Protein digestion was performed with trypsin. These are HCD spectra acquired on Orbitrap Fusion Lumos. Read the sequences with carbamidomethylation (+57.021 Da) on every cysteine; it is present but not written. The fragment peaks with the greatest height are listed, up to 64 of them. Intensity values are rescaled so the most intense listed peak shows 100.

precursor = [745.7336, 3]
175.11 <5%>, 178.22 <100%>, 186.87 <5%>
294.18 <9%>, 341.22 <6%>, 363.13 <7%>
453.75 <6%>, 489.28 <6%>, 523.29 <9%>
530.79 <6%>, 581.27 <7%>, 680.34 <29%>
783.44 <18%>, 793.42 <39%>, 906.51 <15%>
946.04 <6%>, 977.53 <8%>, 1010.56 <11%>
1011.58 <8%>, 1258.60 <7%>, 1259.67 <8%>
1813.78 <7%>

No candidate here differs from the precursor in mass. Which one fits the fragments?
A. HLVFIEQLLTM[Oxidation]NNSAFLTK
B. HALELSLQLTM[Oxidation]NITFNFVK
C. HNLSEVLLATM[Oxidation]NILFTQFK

C, HNLSEVLLATM[Oxidation]NILFTQFK. Totals of matched b and y ions: 0 for A, 0 for B and 11 for C.

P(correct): 99%
Annotated peaks: 294.18 -> y2; 341.22 -> int(NIL); 363.13 -> int(TM[Oxidation]N); 453.75 -> b8^2; 489.28 -> b9^2; 523.29 -> y4; 530.79 -> b10-18^2; 581.27 -> b5; 680.34 -> b6; 783.44 -> y6; 793.42 -> b7; 906.51 -> b8; 977.53 -> b9; 1010.56 -> y8